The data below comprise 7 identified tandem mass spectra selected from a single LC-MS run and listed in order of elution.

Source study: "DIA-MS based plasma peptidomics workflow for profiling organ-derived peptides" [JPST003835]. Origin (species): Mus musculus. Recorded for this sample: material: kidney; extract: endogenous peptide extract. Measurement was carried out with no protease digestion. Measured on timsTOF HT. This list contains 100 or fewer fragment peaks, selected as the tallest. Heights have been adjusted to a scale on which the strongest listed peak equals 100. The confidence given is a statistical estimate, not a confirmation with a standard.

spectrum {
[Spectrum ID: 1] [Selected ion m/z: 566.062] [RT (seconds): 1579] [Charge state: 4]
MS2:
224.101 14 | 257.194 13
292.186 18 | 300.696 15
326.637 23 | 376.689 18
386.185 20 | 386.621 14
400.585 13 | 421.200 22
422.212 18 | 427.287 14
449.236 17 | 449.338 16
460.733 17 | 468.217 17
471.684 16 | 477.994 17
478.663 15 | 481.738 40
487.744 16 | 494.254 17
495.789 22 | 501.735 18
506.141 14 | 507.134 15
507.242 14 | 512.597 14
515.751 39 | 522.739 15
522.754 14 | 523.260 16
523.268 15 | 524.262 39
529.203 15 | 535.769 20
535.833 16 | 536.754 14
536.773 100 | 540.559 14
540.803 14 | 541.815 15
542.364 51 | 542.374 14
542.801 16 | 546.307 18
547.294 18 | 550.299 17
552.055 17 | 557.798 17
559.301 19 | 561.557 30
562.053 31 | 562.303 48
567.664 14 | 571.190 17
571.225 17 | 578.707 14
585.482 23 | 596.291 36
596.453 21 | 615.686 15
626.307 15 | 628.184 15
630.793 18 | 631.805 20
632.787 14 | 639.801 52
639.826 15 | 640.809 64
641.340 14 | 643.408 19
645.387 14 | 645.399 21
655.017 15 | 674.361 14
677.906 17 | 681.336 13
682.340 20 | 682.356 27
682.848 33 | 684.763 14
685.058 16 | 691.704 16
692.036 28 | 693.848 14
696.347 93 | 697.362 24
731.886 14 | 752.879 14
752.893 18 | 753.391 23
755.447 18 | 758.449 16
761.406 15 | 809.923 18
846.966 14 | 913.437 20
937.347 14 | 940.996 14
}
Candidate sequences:
  QADRRQSMAFSILNTPKKLG | 90%
Modifications: none
Elemental formula: C97H165N31O29S
Monoisotopic mass: 2260.2110 Da
Matched intensity: 21%
Observed mass: 2260.219 Da
Identified fragments:
  522.754 b9 2+
  523.260 b9 2+ isotope
  535.833 y10 2+
  542.364 y5
  561.557 precursor-H2O 4+
  596.291 b10 2+
  630.793 b11-H2O 2+
  639.801 b11 2+
  643.408 y6
  691.704 b18 3+
  692.036 b18 3+ isotope
  696.347 b12 2+
  752.893 b13 2+
  753.391 b13 2+ isotope
  809.923 b14 2+

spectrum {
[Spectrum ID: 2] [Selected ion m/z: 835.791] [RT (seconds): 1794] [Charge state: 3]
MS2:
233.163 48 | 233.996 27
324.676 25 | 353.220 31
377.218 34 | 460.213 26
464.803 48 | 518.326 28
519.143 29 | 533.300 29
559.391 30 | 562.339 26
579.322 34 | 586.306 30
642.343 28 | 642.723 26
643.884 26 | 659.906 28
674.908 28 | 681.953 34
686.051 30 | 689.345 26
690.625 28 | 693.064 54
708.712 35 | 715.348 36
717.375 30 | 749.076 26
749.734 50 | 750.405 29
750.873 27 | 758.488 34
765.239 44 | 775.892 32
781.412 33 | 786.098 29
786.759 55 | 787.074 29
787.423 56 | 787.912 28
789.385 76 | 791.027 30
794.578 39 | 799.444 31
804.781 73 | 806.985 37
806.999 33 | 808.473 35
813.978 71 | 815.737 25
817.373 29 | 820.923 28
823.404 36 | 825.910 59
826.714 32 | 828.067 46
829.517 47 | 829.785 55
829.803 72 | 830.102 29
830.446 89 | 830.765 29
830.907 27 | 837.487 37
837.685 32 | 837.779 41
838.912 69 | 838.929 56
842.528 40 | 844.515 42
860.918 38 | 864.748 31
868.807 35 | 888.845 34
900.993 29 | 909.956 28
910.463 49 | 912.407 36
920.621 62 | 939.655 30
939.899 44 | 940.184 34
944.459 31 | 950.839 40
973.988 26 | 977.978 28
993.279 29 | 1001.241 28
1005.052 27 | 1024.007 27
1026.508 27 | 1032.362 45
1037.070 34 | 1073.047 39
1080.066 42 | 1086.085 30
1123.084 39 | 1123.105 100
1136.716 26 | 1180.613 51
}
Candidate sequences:
  FLGDEETVRKAMEAVAAQGKVKK | 90%
Modifications: none
Elemental formula: C109H185N31O34S
Monoisotopic mass: 2504.3421 Da
Matched intensity: 21%
Observed mass: 2504.351 Da
Identified fragments:
  233.163 a2
  464.803 y9 2+
  559.391 y5
  689.345 b12 2+
  758.488 y7
  786.759 y22 3+
  789.385 b14 2+
  829.517 y8
  829.785 precursor-H2O 3+
  830.102 precursor-NH3 3+
  838.912 b15 2+
  909.956 b17 2+
  910.463 b17 2+ isotope
  973.988 b18 2+
  1037.070 y19 2+
  1086.085 y20-NH3 2+
  1123.105 y21 2+

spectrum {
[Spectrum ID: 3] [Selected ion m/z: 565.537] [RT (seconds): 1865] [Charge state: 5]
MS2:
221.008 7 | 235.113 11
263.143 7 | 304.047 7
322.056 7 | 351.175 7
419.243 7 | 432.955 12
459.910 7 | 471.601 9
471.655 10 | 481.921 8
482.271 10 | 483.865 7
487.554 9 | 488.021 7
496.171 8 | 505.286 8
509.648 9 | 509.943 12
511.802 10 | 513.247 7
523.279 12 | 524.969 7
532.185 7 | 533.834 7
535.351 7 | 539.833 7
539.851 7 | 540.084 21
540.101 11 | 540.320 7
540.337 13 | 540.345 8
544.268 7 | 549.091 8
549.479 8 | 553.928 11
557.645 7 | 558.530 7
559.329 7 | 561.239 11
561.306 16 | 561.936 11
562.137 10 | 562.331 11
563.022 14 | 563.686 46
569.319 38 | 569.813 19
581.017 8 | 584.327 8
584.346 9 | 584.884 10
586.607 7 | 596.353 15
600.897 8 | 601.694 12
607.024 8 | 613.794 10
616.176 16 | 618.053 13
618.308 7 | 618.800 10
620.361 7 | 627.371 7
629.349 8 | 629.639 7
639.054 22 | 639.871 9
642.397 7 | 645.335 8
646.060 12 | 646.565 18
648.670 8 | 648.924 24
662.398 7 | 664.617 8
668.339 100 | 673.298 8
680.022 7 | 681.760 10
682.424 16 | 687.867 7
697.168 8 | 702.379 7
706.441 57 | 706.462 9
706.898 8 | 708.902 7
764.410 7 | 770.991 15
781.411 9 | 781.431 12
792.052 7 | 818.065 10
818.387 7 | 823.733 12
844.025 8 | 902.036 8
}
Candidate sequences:
  PRIDADLKLDFKDVLLRPKRSSLK | 90%
Modifications: none
Elemental formula: C127H219N37O35
Monoisotopic mass: 2822.6494 Da
Matched intensity: 32%
Observed mass: 2822.649 Da
Identified fragments:
  432.955 y11 3+
  471.601 b12 3+
  482.271 b4
  509.943 b13 3+
  511.802 b9 2+
  561.936 precursor-H2O 5+
  562.137 precursor-NH3 5+
  563.022 y14 3+
  569.319 b10 2+
  639.054 y16 3+
  648.924 y11 2+
  668.339 b6
  681.760 y17 3+
  706.441 y12 2+
  706.898 b12 2+
  764.410 b13 2+
  781.411 b7
  844.025 y14 2+

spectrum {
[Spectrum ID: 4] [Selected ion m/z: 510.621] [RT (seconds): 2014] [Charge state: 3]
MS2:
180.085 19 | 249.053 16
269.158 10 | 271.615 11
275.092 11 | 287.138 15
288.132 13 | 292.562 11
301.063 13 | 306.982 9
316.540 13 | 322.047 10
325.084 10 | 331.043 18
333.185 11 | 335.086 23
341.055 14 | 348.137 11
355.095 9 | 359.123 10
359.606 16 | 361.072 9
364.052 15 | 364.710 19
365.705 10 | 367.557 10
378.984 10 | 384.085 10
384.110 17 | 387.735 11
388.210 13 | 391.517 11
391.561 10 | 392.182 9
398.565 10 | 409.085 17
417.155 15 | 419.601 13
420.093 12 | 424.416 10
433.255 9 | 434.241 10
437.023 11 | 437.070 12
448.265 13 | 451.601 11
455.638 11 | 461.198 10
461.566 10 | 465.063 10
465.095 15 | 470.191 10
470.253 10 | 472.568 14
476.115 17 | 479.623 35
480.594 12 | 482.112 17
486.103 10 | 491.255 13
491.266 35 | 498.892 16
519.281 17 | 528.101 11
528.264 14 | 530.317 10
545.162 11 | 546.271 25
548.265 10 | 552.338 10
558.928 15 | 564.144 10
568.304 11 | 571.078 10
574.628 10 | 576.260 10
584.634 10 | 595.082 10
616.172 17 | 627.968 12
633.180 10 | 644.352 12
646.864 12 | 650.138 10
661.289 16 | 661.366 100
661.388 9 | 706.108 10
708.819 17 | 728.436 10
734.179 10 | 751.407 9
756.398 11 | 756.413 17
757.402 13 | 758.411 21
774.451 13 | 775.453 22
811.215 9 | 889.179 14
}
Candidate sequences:
  TGQKMPLIGLGTWK | 90%
Modifications: none
Elemental formula: C70H116N18O18S
Monoisotopic mass: 1528.8436 Da
Matched intensity: 18%
Observed mass: 1528.841 Da
Identified fragments:
  287.138 b3
  387.735 y7 2+
  434.241 y3
  491.266 y4
  528.264 b5-H2O
  546.271 b5
  644.352 y6-NH3
  661.366 y6
  756.413 b7
  774.451 y7

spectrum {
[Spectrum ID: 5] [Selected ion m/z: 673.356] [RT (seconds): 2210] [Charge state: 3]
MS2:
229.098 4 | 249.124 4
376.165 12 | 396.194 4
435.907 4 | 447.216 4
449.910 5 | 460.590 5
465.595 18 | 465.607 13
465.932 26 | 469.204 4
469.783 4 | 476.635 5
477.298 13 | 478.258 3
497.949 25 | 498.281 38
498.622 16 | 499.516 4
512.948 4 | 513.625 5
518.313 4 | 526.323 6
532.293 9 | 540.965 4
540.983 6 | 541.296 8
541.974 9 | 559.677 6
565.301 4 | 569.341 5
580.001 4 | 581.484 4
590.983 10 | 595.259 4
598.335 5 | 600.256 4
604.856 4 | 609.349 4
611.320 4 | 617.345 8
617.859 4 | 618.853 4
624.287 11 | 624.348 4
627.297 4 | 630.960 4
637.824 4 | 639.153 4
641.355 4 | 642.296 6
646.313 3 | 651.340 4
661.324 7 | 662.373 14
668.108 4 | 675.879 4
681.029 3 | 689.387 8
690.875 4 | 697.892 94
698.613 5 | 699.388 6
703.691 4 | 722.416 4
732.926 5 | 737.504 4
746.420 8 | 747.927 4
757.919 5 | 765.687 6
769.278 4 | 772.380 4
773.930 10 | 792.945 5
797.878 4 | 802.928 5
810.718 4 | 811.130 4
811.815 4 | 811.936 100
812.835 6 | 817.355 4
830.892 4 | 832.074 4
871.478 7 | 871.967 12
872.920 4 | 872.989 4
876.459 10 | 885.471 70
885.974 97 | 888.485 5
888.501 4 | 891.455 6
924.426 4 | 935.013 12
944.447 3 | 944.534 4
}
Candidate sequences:
  GGAKRVIISAPSADAPMFVM | 90%
Modifications: none
Elemental formula: C89H148N24O25S2
Monoisotopic mass: 2017.0489 Da
Matched intensity: 47%
Observed mass: 2017.046 Da
Identified fragments:
  249.124 y2
  396.194 y3
  477.298 b10 2+
  569.341 b6
  604.856 b13 2+
  624.287 y5
  662.373 b14 2+
  689.387 b15-NH3 2+
  697.892 b15 2+
  746.420 b16 2+
  802.928 b17-H2O 2+
  811.936 b17 2+
  876.459 b18-H2O 2+
  885.471 b18 2+
  885.974 b18 2+ isotope
  935.013 b19 2+

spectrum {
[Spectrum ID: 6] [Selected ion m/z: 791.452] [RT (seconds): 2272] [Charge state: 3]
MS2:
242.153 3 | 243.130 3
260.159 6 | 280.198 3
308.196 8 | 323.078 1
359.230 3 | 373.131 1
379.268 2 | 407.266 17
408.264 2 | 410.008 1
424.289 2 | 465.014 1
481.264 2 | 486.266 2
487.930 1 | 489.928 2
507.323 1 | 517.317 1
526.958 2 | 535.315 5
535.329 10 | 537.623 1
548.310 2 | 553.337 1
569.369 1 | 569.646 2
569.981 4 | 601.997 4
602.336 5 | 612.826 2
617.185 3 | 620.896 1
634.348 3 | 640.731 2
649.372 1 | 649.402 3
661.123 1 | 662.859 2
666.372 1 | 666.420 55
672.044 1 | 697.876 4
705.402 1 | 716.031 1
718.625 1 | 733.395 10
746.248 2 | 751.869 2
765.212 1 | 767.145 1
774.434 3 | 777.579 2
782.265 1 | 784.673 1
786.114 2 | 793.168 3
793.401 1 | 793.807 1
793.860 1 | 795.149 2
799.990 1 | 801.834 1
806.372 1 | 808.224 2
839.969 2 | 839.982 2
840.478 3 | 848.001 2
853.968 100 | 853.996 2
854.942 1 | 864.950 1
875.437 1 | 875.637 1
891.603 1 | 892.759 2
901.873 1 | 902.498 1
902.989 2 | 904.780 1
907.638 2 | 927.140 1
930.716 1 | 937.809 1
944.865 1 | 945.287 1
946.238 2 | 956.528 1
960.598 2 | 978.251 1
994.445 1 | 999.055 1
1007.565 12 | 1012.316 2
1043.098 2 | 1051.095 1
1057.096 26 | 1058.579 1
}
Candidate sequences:
  ARTALPRGTGNEVAALQPPLVQL | 90%
Modifications: none
Elemental formula: C104H178N32O31
Monoisotopic mass: 2371.3336 Da
Matched intensity: 62%
Observed mass: 2371.334 Da
Identified fragments:
  243.130 y2-NH3
  260.159 y2
  308.196 int. PPL
  359.230 y3
  407.266 int. PPLV
  548.310 b11 2+
  569.369 y5
  612.826 b12 2+
  649.402 y6-NH3
  666.420 y6
  697.876 b14 2+
  733.395 b15 2+
  853.968 b17 2+
  902.498 b18 2+
  999.055 b20-NH3 2+
  1007.565 b20 2+
  1057.096 b21 2+

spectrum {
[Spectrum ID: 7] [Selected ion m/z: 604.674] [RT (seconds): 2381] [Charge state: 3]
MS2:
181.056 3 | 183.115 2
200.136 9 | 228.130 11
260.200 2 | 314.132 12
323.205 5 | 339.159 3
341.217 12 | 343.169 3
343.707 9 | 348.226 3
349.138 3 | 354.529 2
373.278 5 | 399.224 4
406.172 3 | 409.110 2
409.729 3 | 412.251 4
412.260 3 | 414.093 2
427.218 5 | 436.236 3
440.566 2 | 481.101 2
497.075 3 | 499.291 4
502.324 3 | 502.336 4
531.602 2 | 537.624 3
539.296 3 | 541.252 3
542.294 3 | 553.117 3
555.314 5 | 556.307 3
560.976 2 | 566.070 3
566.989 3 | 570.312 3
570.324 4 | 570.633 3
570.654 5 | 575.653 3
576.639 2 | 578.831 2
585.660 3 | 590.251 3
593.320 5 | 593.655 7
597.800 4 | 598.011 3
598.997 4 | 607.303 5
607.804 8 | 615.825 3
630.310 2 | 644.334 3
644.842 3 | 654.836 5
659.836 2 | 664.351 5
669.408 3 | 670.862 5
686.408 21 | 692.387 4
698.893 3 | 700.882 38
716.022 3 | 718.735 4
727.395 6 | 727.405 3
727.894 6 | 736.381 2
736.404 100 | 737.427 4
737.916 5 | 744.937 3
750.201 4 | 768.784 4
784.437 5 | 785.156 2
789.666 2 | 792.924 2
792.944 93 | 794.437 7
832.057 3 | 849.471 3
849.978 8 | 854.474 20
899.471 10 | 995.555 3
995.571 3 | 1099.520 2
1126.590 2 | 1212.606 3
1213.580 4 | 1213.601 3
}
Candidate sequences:
  NLLAGLRGEAMPSELKL | 99%
Modifications: none
Elemental formula: C79H138N22O24S
Monoisotopic mass: 1810.9975 Da
Matched intensity: 56%
Observed mass: 1811.000 Da
Identified fragments:
  200.136 a2
  260.200 y2
  314.132 int. PSE
  323.205 b3-H2O
  341.217 b3
  343.707 y6 2+
  373.278 y3
  412.251 b4
  427.218 int. PSEL
  436.236 y8-NH3 2+
  502.324 y4
  555.314 int. PSELK
  598.997 precursor-NH3 3+
  615.825 y11 2+
  686.408 y6
  700.882 y13 2+
  727.395 y14-H2O 2+
  727.894 y14-NH3 2+
  736.404 y14 2+
  784.437 y15-NH3 2+
  792.944 y15 2+
  849.471 y16 2+
  995.571 b10
  1126.590 b11
  1213.601 y11-NH3